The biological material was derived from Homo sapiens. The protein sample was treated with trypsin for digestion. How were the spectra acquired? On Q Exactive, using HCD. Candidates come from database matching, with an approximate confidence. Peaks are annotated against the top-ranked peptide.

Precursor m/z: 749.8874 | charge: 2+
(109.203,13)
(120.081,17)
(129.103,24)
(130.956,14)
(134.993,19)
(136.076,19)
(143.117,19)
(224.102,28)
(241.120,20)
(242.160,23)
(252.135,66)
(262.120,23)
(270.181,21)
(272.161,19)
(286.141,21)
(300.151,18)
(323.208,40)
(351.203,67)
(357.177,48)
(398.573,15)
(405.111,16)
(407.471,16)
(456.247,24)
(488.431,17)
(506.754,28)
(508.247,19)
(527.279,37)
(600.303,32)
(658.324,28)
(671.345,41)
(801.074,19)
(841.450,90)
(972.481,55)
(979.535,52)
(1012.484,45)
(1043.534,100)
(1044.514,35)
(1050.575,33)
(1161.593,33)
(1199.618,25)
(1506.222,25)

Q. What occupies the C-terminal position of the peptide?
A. Residue: lysine (K).

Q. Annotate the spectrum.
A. 1043.534: b(12); 841.450: y(9); 972.481: y(10); 357.177: b(4); 671.345: y(7); 527.279: b(6); 600.303: y(6); 658.324: b(7); 1199.618: y(13); 456.247: b(5); 242.160: y(2); 286.141: DIG internal; 270.181: IGV internal; 272.161: a(3); 300.151: b(3)

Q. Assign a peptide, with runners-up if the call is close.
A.
1. ADIGVAMGIAGSDVSK[+8.0142], very high, 99%

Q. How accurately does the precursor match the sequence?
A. Calculated m/z: 749.8867; error: +0.9 ppm.